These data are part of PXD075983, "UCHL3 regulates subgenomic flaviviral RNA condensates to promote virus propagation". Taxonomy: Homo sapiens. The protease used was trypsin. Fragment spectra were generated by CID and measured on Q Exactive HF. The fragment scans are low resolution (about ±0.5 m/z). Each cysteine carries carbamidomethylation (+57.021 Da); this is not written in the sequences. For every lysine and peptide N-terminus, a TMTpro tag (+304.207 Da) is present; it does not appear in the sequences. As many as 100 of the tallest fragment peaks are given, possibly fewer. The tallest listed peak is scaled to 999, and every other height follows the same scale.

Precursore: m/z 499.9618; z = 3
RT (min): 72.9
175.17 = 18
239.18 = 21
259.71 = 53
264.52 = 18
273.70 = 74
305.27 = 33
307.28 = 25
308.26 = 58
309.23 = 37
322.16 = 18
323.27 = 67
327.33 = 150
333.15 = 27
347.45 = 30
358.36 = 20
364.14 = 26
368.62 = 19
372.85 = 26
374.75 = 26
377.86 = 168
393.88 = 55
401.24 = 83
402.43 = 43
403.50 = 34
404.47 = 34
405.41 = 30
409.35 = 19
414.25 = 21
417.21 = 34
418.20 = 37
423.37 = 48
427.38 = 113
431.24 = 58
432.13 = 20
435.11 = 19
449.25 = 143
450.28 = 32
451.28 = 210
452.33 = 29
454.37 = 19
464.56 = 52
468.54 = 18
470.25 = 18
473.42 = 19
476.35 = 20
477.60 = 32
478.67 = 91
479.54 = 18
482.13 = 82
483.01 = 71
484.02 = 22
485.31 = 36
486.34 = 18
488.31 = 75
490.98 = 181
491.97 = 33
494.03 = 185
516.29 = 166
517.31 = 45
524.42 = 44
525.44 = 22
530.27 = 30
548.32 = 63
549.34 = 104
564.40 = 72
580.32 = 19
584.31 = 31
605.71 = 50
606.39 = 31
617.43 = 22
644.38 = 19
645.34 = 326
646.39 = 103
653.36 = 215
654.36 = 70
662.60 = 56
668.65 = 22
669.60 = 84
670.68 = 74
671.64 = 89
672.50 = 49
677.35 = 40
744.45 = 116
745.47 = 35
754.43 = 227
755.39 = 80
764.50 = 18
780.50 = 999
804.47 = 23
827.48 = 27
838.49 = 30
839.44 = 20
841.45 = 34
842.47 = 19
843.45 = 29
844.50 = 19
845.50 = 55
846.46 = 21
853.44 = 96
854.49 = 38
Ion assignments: 327.33 y5(2+) | 377.86 y6(2+) | 401.24 y3 | 427.38 y7(2+) | 431.24 b2-H2O | 432.13 b2-H2O+i | 449.25 b2 | 450.28 b2+i | 494.03 prec-H2O(3+) | 516.29 y4 | 517.31 y4+i | 549.34 b8(2+) | 645.34 b4 | 646.39 b4+i | 653.36 y5 | 654.36 y5+i | 744.45 b5 | 745.47 b5+i | 754.43 y6 | 755.39 y6+i | 845.50 b6 | 846.46 b6+i | 853.44 y7 | 854.49 y7+i
Top hit: GSPVVTHDLLR
Confidence in the match: high, 99%
Mods: only the fixed ones | Molecular formula: C60[13C]7H113N17[15N]2O19 | Matched intensity: 40% | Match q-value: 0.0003 | Protein: E3 ubiquitin-protein ligase HECTD1 (HECTD1, Q9ULT8) | Protein's organism: Homo sapiens | Stretches of unproven order: G1-S2, P3-V4, L9-R11